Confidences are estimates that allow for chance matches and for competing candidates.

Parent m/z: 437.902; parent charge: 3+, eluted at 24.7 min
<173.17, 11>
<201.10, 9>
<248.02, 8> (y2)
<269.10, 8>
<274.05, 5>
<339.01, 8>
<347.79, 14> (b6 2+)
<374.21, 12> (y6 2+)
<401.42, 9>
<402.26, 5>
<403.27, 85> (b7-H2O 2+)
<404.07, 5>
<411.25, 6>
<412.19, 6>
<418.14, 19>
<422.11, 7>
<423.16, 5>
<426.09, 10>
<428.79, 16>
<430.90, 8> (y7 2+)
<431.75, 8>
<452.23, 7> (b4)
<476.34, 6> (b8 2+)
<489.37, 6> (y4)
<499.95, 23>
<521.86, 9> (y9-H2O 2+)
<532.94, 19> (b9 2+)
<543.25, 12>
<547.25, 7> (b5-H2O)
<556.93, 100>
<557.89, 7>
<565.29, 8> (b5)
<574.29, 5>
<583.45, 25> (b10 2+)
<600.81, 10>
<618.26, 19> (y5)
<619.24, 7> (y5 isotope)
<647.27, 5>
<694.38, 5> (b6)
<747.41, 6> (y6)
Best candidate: NHLSIEEQITK (99%)
Modifications: none | Chemical formula: C56H94N16O20 | Intensity explained: 46% | Residues whose order the peaks leave open: N1-S4

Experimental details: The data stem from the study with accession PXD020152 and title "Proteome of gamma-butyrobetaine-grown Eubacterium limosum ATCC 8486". The sample was sourced from Eubacterium limosum. Cells lysed (RIPA, urea/thiourea), TCA precipitated, reduced, alkylated, trypsin digested; online 2D LC (high-pH C18 in 8 fractions, then low-pH C18) on Orbitrap Fusion, data-dependent MS/MS. Experimental condition: strain: ATCC 8486; genome: CP019962.1; material: cells; treatment: gamma-butyrobetaine as growth substrate; dose: 50 mM; medium: defined anaerobic low salt medium. Cleavage enzyme: trypsin. Acquisition instrument: Orbitrap Fusion. Fragment tolerance: 0.5 m/z.